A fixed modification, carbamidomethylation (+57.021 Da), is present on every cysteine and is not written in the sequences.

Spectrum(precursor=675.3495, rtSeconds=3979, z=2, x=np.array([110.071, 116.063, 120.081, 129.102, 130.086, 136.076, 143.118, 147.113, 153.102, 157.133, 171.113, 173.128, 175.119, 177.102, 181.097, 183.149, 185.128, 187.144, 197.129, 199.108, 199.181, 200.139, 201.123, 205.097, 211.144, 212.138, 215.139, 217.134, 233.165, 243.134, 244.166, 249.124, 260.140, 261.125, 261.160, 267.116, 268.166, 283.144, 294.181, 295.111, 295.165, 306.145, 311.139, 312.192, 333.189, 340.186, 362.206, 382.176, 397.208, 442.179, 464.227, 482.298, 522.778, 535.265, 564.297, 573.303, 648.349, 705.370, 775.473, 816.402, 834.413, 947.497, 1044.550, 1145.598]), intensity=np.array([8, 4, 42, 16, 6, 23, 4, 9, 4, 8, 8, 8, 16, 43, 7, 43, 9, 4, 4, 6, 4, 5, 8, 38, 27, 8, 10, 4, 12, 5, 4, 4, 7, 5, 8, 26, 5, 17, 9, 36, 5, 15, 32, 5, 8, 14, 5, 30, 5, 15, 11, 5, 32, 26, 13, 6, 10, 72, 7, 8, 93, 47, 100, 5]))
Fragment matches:
| m/z | ion |
|---|---|
| 1044.550 | y10 |
| 834.413 | y8 |
| 705.370 | y7 |
| 947.497 | y9 |
| 177.102 | a2 |
| 183.149 | int PL-28 |
| 120.081 | imm(F) |
| 205.097 | b2 |
| 522.778 | y10^2 |
| 211.144 | int PL |
| 535.265 | y5 |
| 175.119 | y1 |
| 306.145 | b3 |
| 340.186 | int PLE |
| 564.297 | y11-18^2 |
| 464.227 | y4 |
| 215.139 | int LE-28 |
| 648.349 | y6 |
| 185.128 | int LA |
| 294.181 | int TPL-18 |
| 171.113 | int GL |
| 157.133 | int LA-28 |
| 333.189 | y3 |
| 816.402 | y8-18 |
| 181.097 | int TP-18 |
| 199.108 | int TP |
| 573.303 | y11^2 |
| 397.208 | int PLEG |
| 1145.598 | y11 |
| 243.134 | int LE |
| 312.192 | int TPL |
| 249.124 | int FT |
| 143.118 | int GL-28 |
Proposed sequence: GFTPLEGLAMGTR - confident
Monoisotopic mass: 1348.6809 Da; Precursor error: +2.6 ppm; Backbone bonds with an ion: 10 of 12; Residues the ladder does not order: G1-F2, G11-T12

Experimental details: The proteins had been digested by trypsin. Precursors were fragmented using HCD; instrument: Orbitrap Exploris 480.